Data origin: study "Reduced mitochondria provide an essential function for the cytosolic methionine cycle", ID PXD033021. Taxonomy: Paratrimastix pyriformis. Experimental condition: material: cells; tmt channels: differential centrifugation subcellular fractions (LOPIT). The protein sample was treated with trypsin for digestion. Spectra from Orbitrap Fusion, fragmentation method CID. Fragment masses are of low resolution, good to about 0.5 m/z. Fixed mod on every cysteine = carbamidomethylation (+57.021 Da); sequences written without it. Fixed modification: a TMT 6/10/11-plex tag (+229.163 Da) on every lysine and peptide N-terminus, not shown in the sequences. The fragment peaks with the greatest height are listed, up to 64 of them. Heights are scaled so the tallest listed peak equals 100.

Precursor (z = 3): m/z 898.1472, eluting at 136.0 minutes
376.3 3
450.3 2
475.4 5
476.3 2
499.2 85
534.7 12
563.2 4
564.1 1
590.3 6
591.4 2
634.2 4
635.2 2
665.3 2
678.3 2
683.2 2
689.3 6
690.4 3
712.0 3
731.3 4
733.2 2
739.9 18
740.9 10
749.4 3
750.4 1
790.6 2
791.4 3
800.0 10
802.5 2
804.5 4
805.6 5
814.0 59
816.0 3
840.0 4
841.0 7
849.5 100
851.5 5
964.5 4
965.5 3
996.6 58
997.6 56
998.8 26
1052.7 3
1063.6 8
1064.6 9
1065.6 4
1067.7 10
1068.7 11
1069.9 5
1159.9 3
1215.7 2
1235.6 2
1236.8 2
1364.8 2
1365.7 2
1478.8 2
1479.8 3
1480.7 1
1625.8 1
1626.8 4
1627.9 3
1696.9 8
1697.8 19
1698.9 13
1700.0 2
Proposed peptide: YGIDATNVGDEGGFAPPIVDVK
Confidence: 99%
Next best: none close
PTMs: only the fixed ones
Elemental formula: C116[13C]8H192N26[15N]2O38
Calculated monoisotopic mass: 2691.4161 Da
Backbone bonds with an ion: 14 of 21
Protein match: phosphopyruvate hydratase (PAPYR_1396, A0SNX4)
Protein positions: 199-220
Precursor neutral mass: 2691.420 Da
Order not shown by the fragments: Y1-I3, T6-N7, G9-D10, E11-G13
Matched peaks:
  376.3 y1
  475.4 y2
  590.3 y3
  689.3 y4
  802.5 y5
  996.6 y7
  499.2 y7^2
  1067.7 y8
  534.7 y8^2
  563.2 b3
  678.3 b4
  749.4 b5
  964.5 b7
  1063.6 b8
  1235.6 b10
  1478.8 b13
  739.9 b13^2
  1625.8 b14
  1696.9 b15
  804.5 b14-H2O^2
  840.0 b15-H2O^2
  476.3 y2 iso1
  564.1 b3 iso1
  591.4 y3 iso1
  750.4 b5 iso1
  965.5 b7 iso1